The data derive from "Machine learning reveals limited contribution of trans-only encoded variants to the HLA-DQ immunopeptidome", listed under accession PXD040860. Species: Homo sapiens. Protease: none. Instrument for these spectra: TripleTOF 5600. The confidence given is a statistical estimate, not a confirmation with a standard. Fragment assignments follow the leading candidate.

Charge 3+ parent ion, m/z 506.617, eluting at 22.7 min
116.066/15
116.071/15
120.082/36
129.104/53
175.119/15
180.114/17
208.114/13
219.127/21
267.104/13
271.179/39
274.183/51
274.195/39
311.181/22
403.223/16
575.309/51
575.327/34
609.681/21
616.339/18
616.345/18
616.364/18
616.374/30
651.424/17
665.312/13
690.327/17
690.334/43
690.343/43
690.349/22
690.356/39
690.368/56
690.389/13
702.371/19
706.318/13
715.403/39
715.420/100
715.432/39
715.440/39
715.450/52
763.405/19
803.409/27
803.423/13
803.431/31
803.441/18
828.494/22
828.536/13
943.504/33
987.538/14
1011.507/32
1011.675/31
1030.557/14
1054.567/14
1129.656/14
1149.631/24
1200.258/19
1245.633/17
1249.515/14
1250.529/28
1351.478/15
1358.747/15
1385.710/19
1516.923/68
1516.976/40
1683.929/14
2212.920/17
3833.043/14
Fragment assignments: {"y1": 175.119, "y2": 274.183, "y5": 575.309, "y6": 690.343, "y7": 803.423, "b6": 616.345, "b7": 715.420, "b8": 828.494, "b9": 943.504, "b10": 1030.557, "b11": 1129.656, "b7-CH4SO": 651.424}
Rank 1: M(+15.99)KVLAGVLDSVDVR
ID confidence: confident
PTMs: oxidation on M1
Elemental formula: C65H116N18O21S
Protein: Carbohydrate sulfotransferase 14 (CHST14, Q8NCH0)
Protein positions: 166-179
Observed mass: 1516.829 Da